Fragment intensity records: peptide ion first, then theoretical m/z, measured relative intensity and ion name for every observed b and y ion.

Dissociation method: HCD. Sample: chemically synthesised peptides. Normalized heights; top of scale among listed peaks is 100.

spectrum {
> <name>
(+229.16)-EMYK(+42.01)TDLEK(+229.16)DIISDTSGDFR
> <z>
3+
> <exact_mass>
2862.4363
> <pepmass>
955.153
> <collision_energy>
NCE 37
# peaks
• 175.1190|12 <y1+>
• 322.1874|100 <y2+>
• 359.2128|15 <b1+>
• 490.2533|14 <b2+>
• 653.3166|6 <b3+>
• 682.3155|26 <y6+>
• 791.9174|7 <y12++>
• 819.9443|5 <b9++>
• 823.4221|9 <b4+>
• 856.4387|3 <y13++>
• 877.4578|34 <b10++>
• 884.3745|8 <y8+>
• 912.9807|13 <y14++>
• 924.4698|3 <b5+>
• 933.9998|7 <b11++>
• 990.5418|8 <b12++>
• 997.4585|5 <y9+>
• 1039.4967|19 <b6+>
• 1091.5713|16 <b14++>
• 1106.0708|2 <y17++>
• 1110.5426|10 <y10+>
• 1185.6112|2 <b16++>
• 1187.6024|2 <y18++>
• 1225.5696|3 <y11+>
• 1253.1227|3 <y19++>
• 1271.6354|16 <b18++>
• 1281.6234|2 <b8+>
}

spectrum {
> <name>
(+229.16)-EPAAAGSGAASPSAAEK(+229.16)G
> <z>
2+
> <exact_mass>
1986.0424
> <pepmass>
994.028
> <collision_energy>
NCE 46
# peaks
• 359.2128|100 <b1+>
• 433.2972|29 <y2+>
• 456.2656|21 <b2+>
• 527.3027|28 <b3+>
• 562.3398|11 <y3+>
• 598.3398|22 <b4+>
• 633.3769|11 <y4+>
• 669.3769|9 <b5+>
• 704.4140|5 <y5+>
• 726.3984|4 <b6+>
• 791.4460|3 <y6+>
• 813.4304|4 <b7+>
• 870.4518|7 <b8+>
• 888.4988|13 <y7+>
• 941.4890|5 <b9+>
• 975.5308|4 <y8+>
• 1012.5261|3 <b10+>
• 1046.5680|2 <y9+>
• 1099.5581|1 <b11+>
}

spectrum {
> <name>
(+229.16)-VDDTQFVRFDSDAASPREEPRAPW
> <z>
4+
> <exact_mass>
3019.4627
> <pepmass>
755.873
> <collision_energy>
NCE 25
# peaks
• 302.1499|8 <y2+>
• 373.1870|3 <y3+>
• 444.2656|3 <b2+>
• 559.2925|23 <b3+>
• 595.8220|5 <b8++>
• 626.3409|26 <y5+>
• 683.8467|63 <y12++>
• 713.0219|5 <b17+++>
• 726.8697|15 <b10++>
• 741.3602|6 <y13++>
• 755.3835|100 <y6+>
• 784.8762|11 <y14++>
• 788.3987|5 <b5+>
• 799.0503|47 <b19+++>
• 821.3998|46 <y21+++>
• 827.8992|53 <b12++>
• 842.3897|3 <y15++>
• 859.7421|10 <y22+++>
• 863.4177|6 <b13++>
• 898.9363|5 <b14++>
• 915.9239|5 <y16++>
}

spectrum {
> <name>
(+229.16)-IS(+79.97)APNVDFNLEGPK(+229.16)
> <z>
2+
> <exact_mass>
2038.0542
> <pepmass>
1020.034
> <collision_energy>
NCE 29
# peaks
• 343.2543|44 <b1+>
• 376.2757|34 <y1+>
• 473.3285|37 <y2+>
• 510.2526|27 <b2+>
• 530.3500|100 <y3+>
• 581.2897|27 <b3+>
• 659.3926|31 <y4+>
• 772.4766|10 <y5+>
• 886.5195|11 <y6+>
• 891.4539|8 <b6+>
• 1006.4808|22 <b7+>
• 1033.5880|34 <y7+>
• 1148.6149|18 <y8+>
• 1247.6833|4 <y9+>
• 1458.7791|36 <y11+>
• 1509.7188|9 <b11+>
• 1529.8162|15 <y12+>
}

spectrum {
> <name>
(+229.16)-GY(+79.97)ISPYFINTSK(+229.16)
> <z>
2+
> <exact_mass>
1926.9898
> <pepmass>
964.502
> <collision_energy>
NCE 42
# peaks
• 287.1917|64 <b1+>
• 376.2757|56 <y1+>
• 463.3078|46 <y2+>
• 530.2213|100 <b2+>
• 564.3555|31 <y3+>
• 643.3054|32 <b3+>
• 678.3984|41 <y4+>
• 730.3374|33 <b4+>
• 791.4824|18 <y5+>
• 827.3902|4 <b5+>
• 938.5508|11 <y6+>
• 990.4535|21 <b6+>
• 1101.6141|3 <y7+>
• 1137.5220|12 <b7+>
• 1198.6670|12 <y8+>
• 1250.6060|4 <b8+>
• 1285.6990|6 <y9+>
• 1398.7831|2 <y10+>
}

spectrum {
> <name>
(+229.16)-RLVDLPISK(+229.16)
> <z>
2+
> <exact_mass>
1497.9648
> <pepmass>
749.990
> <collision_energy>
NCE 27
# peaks
• 376.2757|7 <y1+>
• 386.2713|11 <b1+>
• 463.3078|8 <y2+>
• 499.3554|2 <b2+>
• 576.3918|1 <y3+>
• 598.4238|3 <b3+>
• 673.4446|19 <y4+>
• 713.4507|100 <b4+>
• 786.5287|91 <y5+>
• 826.5348|9 <b5+>
• 901.5556|4 <y6+>
• 1036.6716|2 <b7+>
• 1113.7081|5 <y8+>
• 1123.7036|1 <b8+>
}